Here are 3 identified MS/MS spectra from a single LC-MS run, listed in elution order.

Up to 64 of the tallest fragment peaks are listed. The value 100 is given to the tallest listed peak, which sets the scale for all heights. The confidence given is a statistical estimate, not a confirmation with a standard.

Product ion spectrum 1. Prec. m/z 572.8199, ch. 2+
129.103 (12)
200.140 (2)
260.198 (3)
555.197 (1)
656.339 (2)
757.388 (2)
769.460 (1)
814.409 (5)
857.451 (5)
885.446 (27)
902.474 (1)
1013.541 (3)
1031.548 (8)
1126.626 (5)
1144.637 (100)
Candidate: RLQEETGAKI
Estimated confidence: very high
Matched intensity: 83%
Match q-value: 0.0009
Fragment annotation: precursor = 1144.637, b8 = 885.446, a8 = 857.451, b7 = 814.409, b9 = 1013.541, y2 = 260.198, b5 = 656.339, b6 = 757.388

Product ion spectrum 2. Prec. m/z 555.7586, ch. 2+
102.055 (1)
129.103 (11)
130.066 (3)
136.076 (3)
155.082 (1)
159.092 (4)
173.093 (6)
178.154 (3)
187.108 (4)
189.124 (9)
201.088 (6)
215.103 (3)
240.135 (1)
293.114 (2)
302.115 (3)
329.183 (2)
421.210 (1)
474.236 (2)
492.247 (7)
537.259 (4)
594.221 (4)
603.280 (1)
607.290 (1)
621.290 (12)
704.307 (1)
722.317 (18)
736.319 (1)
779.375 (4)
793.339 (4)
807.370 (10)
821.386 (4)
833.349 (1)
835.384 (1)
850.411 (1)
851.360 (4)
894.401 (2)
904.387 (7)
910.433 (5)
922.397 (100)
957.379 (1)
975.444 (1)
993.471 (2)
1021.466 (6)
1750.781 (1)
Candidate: AEKYEWDVA
Estimated confidence: very high
Matched intensity: 77%
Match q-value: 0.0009
Fragment annotation: b7 = 922.397, b5 = 621.290, b6 = 807.370, y2 = 189.124, b4 = 492.247, b7-H2O = 904.387, b8 = 1021.466, a2 = 173.093, b2 = 201.088, y7 = 910.433, a6 = 779.375, Imm-W = 159.092, internal DV-CO = 187.108, internal YEWD = 594.221, internal DV = 215.103, internal WD = 302.115, Imm-Y = 136.076, a8 = 993.471, b3 = 329.183, b4-H2O = 474.236, internal YE = 293.114, a7 = 894.401, internal EKY = 421.210, b5-H2O = 603.280, internal KYEW = 607.290, Imm-E = 102.055

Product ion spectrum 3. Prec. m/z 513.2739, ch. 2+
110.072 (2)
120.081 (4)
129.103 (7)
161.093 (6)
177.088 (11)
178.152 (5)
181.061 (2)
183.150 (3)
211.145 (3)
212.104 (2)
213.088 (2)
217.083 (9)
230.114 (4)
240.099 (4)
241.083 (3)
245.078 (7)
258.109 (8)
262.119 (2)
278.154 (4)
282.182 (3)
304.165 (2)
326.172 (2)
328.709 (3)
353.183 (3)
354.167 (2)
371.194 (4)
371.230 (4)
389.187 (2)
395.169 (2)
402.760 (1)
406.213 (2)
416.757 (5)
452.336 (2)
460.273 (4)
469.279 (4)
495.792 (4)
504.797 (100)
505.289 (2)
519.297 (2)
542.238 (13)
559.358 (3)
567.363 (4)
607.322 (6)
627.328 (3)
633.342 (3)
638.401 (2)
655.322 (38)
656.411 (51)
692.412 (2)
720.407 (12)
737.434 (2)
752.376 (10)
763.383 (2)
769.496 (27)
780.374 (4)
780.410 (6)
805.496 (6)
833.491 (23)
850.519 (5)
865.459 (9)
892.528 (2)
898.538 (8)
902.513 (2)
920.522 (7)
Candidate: HEQFIPIAA
Estimated confidence: very high
Matched intensity: 19%
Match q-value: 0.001
Fragment annotation: b5 = 655.322, b4 = 542.238, b6 = 752.376, b7 = 865.459, y2 = 161.093, Imm-F = 120.081, y4 = 371.230, a5 = 627.328, Imm-H = 110.072, b3 = 395.169
Likely also present: QELPRLLSA/2 at m/z 513.80, with y2 = 177.088, b2 = 258.109, b3 = 371.194, y5 = 559.358, y6 = 656.411, b6 = 737.434, y7 = 769.496, b7 = 850.519, y8 = 898.538

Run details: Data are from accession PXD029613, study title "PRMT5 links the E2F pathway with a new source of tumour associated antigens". The sample was sourced from Homo sapiens. Sample details: strain: HCT116; material: colon cancer cells. Peptides analyzed as is, no protease digest. MS/MS acquired on Orbitrap Fusion Lumos.